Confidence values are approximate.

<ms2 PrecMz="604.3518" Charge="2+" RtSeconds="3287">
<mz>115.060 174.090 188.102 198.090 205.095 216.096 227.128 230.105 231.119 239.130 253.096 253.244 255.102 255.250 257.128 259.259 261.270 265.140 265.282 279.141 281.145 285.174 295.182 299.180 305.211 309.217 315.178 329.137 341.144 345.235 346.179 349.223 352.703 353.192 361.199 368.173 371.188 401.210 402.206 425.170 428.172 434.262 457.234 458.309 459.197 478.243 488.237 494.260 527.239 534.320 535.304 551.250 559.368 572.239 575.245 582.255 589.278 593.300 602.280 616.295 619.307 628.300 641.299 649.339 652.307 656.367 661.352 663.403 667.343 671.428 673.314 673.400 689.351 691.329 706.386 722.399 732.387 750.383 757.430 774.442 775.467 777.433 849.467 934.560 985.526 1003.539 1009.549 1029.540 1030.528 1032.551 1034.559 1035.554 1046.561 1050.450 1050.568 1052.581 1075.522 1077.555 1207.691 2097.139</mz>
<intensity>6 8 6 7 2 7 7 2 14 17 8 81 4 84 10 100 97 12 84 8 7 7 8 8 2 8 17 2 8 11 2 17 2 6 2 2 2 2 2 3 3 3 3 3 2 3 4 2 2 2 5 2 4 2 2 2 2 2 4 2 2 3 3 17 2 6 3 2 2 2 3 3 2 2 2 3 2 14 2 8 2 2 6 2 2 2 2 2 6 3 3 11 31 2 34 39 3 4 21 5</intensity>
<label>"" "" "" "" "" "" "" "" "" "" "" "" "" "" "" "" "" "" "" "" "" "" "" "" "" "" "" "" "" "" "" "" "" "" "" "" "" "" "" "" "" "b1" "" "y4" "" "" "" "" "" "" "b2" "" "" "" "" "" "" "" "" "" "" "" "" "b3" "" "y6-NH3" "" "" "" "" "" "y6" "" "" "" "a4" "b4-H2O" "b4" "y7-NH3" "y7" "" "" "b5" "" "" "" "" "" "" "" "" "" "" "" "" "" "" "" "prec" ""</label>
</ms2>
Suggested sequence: (+304.21)-ETNTVLAR 90%
Modified residues: a TMTpro tag on the N-terminus | Mass error: -0.2 ppm | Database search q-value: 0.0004 | Neutral mass: 1206.689 Da | Order taken from the database: L6-R8

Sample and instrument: The sample originates from Cricetulus griseus. Recorded for this sample: run type: fraction series; strain: CHO-K1 GS; material: cells; extract: tryptic peptides, high pH reversed-phase fraction; fraction: fraction 2. Protease: trypsin. The experiment used timsTOF Pro as its mass spectrometer.